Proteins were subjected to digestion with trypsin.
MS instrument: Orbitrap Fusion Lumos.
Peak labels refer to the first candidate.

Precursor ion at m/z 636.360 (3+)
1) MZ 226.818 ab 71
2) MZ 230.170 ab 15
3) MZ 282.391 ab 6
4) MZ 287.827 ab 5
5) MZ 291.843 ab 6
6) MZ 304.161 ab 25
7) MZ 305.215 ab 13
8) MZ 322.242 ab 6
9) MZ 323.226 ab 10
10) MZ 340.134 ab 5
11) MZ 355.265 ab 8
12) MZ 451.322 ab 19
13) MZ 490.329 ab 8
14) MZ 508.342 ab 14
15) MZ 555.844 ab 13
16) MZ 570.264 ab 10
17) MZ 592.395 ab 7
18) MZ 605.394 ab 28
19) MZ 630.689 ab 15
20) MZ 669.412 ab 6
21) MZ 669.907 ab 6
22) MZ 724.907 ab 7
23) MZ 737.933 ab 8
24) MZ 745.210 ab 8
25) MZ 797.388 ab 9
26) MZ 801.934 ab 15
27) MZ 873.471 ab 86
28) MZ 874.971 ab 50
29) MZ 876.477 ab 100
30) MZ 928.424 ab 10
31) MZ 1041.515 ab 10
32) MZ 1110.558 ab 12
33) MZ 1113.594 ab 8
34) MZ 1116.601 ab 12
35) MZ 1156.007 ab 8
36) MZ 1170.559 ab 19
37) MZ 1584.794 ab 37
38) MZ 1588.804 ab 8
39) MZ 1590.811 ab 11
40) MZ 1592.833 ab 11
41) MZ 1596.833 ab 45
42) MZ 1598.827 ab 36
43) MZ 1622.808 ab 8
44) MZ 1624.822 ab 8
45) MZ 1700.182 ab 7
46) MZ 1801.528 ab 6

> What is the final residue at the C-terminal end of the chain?
Arginine, R.

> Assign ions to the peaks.
304.161  y2
570.264  y4
797.388  y6
928.424  y7
1041.515  y8
1170.559  y9
490.329  b3++
555.844  b4++
669.412  b6++
737.933  b7++
630.689  p-NH3+++
305.215  tag ion

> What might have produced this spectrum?
1) (tmtpro)-K(tmtpro)ELMVQHEER	secure

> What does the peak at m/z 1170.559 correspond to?
For m/z 1170.559, the assignment is y9: the last 9 residues (ELMVQHEER), charge 1+.